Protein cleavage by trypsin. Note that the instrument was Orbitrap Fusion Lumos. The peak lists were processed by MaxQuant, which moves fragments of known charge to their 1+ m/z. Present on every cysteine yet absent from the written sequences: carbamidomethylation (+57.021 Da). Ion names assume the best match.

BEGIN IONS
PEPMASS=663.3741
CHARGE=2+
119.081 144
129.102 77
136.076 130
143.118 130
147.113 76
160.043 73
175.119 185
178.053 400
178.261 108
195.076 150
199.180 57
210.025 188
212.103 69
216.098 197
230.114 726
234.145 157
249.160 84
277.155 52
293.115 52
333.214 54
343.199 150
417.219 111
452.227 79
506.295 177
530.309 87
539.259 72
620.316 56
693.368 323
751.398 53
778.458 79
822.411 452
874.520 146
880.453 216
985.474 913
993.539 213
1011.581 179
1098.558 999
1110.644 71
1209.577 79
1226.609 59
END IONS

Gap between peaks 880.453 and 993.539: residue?
Measured gap 113.086 versus residue mass 113.084: a match to leucine or isoleucine (L/I).

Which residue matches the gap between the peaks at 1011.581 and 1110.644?
The gap comes to 99.063. The residue that fits is valine (V), residue mass 99.068.

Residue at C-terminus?
K = lysine.

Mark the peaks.
147.11 y1 +K; 234.15 y2 +S; 333.21 y3 +V; 874.52 y8; 1011.58 y9 +H; 506.30 y9^2; 1110.64 y10 +V; 216.10 b2 +SQ; 452.23 b4 +VH; 539.26 b5 +S; 880.45 b8 +VLE; 993.54 b9 +L; 129.10 y1-18; 620.32 b6-18

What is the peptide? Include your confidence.
SQVHSVLELVSK (very high)

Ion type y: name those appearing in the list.
y1, y2, y3, y8, y9 and y10.